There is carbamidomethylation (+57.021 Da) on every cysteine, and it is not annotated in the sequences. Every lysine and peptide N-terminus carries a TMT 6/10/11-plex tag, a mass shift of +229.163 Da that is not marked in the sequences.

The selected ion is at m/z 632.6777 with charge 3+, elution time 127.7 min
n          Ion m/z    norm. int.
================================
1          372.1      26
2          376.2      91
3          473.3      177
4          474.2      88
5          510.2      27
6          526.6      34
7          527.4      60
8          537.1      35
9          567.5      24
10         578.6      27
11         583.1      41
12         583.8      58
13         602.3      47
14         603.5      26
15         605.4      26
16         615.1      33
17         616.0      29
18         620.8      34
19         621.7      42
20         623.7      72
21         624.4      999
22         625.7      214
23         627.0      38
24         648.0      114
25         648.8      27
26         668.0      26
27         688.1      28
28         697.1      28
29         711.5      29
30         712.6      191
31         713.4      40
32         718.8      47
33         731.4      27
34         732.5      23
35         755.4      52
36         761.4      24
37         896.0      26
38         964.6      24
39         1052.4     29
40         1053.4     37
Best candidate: ECSFSLVLEEPK (90%)
Modified residues: only the fixed ones; Formula: C79[13C]8H140N16[15N]2O26S; Explained intensity: 22%; Backbone bonds with an ion: 5 of 11; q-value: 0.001; Precursor neutral mass: 1895.011 Da; Order not fixed by the main ion series: E1-V7
Peak labels: 376.2: y1+; 473.3: y2+; 602.3: y3+; 648.0: b9++; 712.6: b10++; 731.4: y4+; 1052.4: b7+

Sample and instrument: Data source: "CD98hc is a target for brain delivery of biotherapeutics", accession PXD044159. Organism: Homo sapiens. Proteolysis: trypsin. Peptides were fragmented with CID and the spectra were recorded on Orbitrap Fusion. Fragments were measured at unit resolution, so match them within 0.5 m/z.